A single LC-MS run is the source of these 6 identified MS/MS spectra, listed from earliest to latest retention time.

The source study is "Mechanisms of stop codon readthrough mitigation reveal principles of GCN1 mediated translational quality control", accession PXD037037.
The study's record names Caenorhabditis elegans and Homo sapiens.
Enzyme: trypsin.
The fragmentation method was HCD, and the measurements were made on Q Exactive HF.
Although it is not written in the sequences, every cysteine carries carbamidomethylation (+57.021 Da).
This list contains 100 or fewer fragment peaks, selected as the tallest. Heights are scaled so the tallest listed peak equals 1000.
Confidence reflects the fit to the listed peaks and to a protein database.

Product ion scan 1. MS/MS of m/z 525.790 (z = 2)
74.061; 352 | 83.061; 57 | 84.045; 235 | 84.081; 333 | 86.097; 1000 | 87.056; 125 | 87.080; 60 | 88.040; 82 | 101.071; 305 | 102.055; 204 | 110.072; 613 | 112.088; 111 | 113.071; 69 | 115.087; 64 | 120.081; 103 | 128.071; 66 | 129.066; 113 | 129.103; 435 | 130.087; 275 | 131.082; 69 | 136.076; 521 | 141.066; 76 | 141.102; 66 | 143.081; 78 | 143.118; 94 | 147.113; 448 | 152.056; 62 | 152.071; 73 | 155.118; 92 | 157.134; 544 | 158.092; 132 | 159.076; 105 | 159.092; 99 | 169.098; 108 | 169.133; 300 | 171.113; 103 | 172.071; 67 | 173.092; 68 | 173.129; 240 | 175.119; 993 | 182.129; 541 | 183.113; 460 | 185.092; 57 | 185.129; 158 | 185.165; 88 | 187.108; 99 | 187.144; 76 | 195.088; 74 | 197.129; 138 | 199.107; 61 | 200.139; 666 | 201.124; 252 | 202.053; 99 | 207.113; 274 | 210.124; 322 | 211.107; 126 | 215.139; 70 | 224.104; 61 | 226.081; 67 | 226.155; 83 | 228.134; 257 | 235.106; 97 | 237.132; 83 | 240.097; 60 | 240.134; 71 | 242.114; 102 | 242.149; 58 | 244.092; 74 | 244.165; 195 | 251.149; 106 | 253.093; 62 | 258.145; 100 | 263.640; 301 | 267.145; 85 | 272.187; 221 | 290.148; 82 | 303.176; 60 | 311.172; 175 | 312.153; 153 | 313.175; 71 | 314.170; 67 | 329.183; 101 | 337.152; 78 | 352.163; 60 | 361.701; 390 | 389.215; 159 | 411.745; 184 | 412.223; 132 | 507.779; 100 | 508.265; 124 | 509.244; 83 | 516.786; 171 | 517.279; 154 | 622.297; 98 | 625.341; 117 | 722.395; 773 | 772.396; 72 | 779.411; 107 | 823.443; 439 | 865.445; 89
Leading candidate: QVTPVHVDR, 99%
Protein: GOST seven transmembrane domain-containing protein (C52B9.4, Q22938); Order taken from the database: Q1-V2
Explained peaks:
| m/z | ion |
|---|---|
| 175.119 | y1 |
| 290.148 | y2 |
| 389.215 | y3 |
| 263.640 | y4++ |
| 625.341 | y5 |
| 313.175 | y5++ |
| 722.395 | y6 |
| 361.701 | y6++ |
| 823.443 | y7 |
| 412.223 | y7++ |
| 228.134 | b2 |
| 329.183 | b3 |
| 158.092 | y1-NH3 |
| 508.265 | y4-H2O |
| 509.244 | y4-NH3 |
| 210.124 | b2-H2O |
| 211.107 | b2-NH3 |
| 311.172 | b3-H2O |
| 312.153 | b3-NH3 |
| 101.071 | a1 |
| 200.139 | a2 |
| 516.786 | p-H2O++ |
| 517.279 | p-NH3++ |
| 352.163 | int. HVD |
| 74.061 | imm T |
| 84.045 | imm Q-NH3 |
| 88.040 | imm D |
| 110.072 | imm H |
| 112.088 | imm R-NH3 |

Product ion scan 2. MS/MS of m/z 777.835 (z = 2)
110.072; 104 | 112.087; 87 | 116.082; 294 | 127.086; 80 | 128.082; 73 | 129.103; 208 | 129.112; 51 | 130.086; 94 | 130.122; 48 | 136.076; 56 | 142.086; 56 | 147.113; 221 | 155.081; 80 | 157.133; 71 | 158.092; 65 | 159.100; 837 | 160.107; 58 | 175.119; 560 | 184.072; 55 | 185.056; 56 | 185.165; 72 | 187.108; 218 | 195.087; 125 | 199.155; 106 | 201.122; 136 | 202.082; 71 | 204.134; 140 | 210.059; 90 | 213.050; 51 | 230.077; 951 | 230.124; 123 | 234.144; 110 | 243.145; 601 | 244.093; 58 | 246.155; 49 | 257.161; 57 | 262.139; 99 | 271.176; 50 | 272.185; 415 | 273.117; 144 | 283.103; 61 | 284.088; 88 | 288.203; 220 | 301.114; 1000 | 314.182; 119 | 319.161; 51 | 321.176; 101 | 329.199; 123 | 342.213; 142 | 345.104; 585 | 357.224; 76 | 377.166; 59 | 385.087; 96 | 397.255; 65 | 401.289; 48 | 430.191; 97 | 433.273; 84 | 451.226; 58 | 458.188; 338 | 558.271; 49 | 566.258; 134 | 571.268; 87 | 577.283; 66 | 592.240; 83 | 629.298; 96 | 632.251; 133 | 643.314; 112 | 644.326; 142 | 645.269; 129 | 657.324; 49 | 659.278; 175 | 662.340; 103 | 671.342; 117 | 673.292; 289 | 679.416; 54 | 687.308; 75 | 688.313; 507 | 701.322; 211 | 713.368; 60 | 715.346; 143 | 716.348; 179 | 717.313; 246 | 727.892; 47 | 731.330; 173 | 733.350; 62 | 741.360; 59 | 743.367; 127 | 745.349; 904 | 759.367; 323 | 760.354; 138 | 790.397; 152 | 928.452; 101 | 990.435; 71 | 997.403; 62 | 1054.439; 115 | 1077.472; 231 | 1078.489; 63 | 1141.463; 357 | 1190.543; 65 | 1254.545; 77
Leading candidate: NDAISGGSEM[Oxidation]TVDDK, 99%
Protein: Protein transport protein Sec24C (sec-24.1, Q19371); Order taken from the database: N1-D2, G6-M10, T11-V12
Explained peaks:
| m/z | ion |
|---|---|
| 147.113 | y1 |
| 262.139 | y2 |
| 377.166 | y3 |
| 577.283 | y5 |
| 1054.439 | y10 |
| 1141.463 | y11 |
| 1254.545 | y12 |
| 230.077 | b2 |
| 301.114 | b3 |
| 129.103 | y1-H2O |
| 130.086 | y1-NH3 |
| 990.435 | y10-CH4SO |
| 1077.472 | y11-CH4SO |
| 213.050 | b2-NH3 |
| 283.103 | b3-H2O |
| 284.088 | b3-NH3 |
| 202.082 | a2 |
| 273.117 | a3 |

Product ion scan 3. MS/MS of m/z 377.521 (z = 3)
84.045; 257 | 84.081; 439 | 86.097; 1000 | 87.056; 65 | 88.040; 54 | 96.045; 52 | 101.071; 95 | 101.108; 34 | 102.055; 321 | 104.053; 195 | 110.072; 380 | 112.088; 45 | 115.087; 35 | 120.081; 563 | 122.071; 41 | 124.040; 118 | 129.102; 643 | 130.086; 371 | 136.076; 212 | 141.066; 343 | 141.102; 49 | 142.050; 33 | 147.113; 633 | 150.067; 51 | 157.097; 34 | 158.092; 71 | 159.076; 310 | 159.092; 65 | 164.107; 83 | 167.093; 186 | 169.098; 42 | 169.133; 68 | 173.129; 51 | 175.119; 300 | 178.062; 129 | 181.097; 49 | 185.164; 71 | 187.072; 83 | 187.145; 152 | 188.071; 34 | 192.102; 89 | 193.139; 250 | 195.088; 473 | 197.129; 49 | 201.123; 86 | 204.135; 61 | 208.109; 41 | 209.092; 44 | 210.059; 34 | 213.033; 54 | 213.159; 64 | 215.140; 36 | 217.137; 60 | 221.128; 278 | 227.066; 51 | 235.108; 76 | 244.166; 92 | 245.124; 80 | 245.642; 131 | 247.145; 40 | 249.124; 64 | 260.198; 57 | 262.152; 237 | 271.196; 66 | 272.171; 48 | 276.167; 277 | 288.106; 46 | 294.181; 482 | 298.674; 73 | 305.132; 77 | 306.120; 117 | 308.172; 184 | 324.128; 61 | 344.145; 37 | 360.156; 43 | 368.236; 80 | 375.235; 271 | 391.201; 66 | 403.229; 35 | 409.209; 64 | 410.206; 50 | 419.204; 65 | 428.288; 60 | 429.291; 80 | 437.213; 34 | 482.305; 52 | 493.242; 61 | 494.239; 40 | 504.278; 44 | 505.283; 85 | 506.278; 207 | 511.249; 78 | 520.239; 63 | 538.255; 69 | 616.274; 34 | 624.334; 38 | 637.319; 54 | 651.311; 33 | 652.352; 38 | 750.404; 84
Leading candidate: GEGHLVEDFK, 99%
Protein: Probable delta-1-pyrroline-5-carboxylate synthase (alh-13, P54889); Order taken from the database: G1-E2, G3-H4
Explained peaks:
| m/z | ion |
|---|---|
| 147.113 | y1 |
| 294.181 | y2 |
| 409.209 | y3 |
| 538.255 | y4 |
| 637.319 | y5 |
| 750.404 | y6 |
| 187.072 | b2 |
| 494.239 | b5 |
| 129.102 | y1-H2O |
| 130.086 | y1-NH3 |
| 391.201 | y3-H2O |
| 520.239 | y4-H2O |
| 159.076 | a2 |
| 306.120 | int. EGH-H2O |
| 308.172 | int. GHL |
| 324.128 | int. EGH |
| 344.145 | int. VED |
| 437.213 | int. EGHL |
| 84.045 | imm E-H2O |
| 84.081 | imm K-NH3 |
| 86.097 | imm L/I |
| 88.040 | imm D |
| 101.108 | imm K |
| 102.055 | imm E |
| 110.072 | imm H |
| 120.081 | imm F |

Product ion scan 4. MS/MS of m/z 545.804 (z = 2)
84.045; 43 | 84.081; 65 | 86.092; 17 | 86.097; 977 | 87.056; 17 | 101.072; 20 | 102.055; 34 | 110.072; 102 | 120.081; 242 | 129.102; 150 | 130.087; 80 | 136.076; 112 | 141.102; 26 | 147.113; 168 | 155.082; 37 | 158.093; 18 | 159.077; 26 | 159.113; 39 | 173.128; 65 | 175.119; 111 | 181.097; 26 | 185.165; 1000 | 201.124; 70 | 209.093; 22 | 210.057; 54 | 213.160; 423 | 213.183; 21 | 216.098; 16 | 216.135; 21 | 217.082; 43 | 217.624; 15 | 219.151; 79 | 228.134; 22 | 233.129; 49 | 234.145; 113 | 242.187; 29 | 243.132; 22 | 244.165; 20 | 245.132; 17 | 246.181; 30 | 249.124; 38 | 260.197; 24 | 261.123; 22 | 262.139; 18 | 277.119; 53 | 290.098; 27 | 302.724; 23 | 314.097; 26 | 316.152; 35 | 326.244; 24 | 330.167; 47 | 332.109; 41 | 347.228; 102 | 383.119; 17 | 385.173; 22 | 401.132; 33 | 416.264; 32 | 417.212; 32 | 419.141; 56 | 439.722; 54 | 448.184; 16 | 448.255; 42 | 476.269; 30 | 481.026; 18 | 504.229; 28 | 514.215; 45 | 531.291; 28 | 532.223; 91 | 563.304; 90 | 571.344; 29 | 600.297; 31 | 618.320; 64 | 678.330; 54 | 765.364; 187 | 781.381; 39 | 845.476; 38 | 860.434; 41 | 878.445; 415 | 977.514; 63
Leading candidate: IVLSDSELSK, 99%
Protein: Putative metallophosphoesterase F40B5.2 (F40B5.2, Q09320); Order taken from the database: none
Explained peaks:
| m/z | ion |
|---|---|
| 147.113 | y1 |
| 234.145 | y2 |
| 347.228 | y3 |
| 476.269 | y4 |
| 563.304 | y5 |
| 678.330 | y6 |
| 765.364 | y7 |
| 878.445 | y8 |
| 439.722 | y8++ |
| 977.514 | y9 |
| 213.160 | b2 |
| 326.244 | b3 |
| 129.102 | y1-H2O |
| 130.087 | y1-NH3 |
| 216.135 | y2-H2O |
| 860.434 | y8-H2O |
| 185.165 | a2 |
| 173.128 | int. LS-CO |
| 201.124 | int. LS |
| 217.082 | int. SE |
| 243.132 | int. EL |
| 290.098 | int. SDS |
| 314.097 | int. DSE-H2O |
| 316.152 | int. LSD |
| 330.167 | int. SEL |
| 332.109 | int. DSE |
| 419.141 | int. SDSE |
| 84.045 | imm E-H2O |
| 84.081 | imm K-NH3 |
| 86.097 | imm L/I |
| 102.055 | imm E |

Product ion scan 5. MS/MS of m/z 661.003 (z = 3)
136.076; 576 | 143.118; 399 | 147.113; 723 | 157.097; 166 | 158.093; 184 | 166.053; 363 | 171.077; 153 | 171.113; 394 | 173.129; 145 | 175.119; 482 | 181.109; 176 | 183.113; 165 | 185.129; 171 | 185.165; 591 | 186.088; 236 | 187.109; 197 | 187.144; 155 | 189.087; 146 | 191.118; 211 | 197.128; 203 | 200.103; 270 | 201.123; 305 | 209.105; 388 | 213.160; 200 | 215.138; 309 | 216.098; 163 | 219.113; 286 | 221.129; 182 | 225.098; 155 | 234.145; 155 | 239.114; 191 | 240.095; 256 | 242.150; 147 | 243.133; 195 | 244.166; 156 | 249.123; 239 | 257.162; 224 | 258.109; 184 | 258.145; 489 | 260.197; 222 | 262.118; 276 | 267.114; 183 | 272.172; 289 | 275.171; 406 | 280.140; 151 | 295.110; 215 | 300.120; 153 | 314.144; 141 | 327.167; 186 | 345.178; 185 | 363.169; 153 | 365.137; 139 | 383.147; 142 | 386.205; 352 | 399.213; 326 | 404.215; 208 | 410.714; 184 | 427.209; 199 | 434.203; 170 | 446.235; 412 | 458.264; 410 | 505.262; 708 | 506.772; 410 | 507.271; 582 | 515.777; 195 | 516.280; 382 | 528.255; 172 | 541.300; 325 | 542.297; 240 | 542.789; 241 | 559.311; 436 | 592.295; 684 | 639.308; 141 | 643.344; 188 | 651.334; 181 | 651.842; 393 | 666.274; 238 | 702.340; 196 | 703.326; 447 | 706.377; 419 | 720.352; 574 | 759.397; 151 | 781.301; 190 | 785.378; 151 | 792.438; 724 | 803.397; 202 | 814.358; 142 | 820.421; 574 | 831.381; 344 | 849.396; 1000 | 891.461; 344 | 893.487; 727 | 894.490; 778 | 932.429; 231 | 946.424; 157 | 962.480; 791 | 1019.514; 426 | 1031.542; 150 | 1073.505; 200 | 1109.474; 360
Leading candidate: KSEITFNAQLEQSTEQK, 99%
Order taken from the database: K1-E3
Explained peaks:
| m/z | ion |
|---|---|
| 147.113 | y1 |
| 275.171 | y2 |
| 404.215 | y3 |
| 505.262 | y4 |
| 592.295 | y5 |
| 720.352 | y6 |
| 849.396 | y7 |
| 962.480 | y8 |
| 345.178 | b3 |
| 458.264 | b4 |
| 559.311 | b5 |
| 706.377 | b6 |
| 820.421 | b7 |
| 410.714 | b7++ |
| 891.461 | b8 |
| 446.235 | b8++ |
| 1019.514 | b9 |
| 257.162 | y2-H2O |
| 258.145 | y2-NH3 |
| 386.205 | y3-H2O |
| 702.340 | y6-H2O |
| 703.326 | y6-NH3 |
| 831.381 | y7-H2O |
| 1073.505 | y9-NH3 |
| 327.167 | b3-H2O |
| 541.300 | b5-H2O |
| 803.397 | b7-NH3 |
| 314.144 | int. NAQ |
| 363.169 | int. TFN |
| 434.203 | int. TFNA |
Probably co-isolated: FAAHTGATAIFGR, charge 2, m/z 660.35; its peaks: y1 175.119, b2 219.113, b4 427.209, b5 528.255, y8 792.438, y9 893.487

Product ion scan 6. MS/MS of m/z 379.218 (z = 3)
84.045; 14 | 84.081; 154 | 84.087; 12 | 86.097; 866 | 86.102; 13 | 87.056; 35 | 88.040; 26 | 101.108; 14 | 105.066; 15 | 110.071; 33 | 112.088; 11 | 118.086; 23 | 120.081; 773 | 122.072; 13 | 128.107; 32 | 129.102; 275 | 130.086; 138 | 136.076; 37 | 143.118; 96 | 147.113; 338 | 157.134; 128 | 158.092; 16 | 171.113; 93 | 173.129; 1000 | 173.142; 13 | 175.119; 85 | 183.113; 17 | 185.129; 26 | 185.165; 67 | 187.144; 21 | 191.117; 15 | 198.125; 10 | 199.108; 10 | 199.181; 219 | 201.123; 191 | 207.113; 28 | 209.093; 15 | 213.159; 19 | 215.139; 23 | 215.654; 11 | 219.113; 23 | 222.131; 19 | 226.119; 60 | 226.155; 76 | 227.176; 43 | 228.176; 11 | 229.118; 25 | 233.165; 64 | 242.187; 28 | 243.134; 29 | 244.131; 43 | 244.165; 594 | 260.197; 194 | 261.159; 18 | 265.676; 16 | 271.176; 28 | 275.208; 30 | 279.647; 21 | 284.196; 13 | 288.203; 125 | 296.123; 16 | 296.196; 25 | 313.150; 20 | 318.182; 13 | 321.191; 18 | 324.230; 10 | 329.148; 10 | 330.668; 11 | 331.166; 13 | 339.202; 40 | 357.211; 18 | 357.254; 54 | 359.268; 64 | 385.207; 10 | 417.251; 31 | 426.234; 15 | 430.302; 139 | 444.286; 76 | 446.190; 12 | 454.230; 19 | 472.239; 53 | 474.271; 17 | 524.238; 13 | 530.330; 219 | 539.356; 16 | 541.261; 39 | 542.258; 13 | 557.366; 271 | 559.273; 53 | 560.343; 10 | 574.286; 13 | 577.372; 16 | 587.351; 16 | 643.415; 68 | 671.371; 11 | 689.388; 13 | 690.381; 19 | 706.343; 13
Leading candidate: DKLDSFAVIK, 99%
Protein: Large ribosomal subunit protein uL23B (rpl-23A.2, Q20647); Order taken from the database: D1-K2
Explained peaks:
| m/z | ion |
|---|---|
| 147.113 | y1 |
| 260.197 | y2 |
| 359.268 | y3 |
| 430.302 | y4 |
| 215.654 | y4++ |
| 577.372 | y5 |
| 244.131 | b2 |
| 357.211 | b3 |
| 472.239 | b4 |
| 559.273 | b5 |
| 706.343 | b6 |
| 129.102 | y1-H2O |
| 130.086 | y1-NH3 |
| 242.187 | y2-H2O |
| 560.343 | y5-NH3 |
| 226.119 | b2-H2O |
| 339.202 | b3-H2O |
| 454.230 | b4-H2O |
| 541.261 | b5-H2O |
| 88.040 | a1 |
| 284.196 | int. AVI |
| 318.182 | int. FAV |
| 84.081 | imm K-NH3 |
| 86.097 | imm L/I |
| 101.108 | imm K |
| 120.081 | imm F |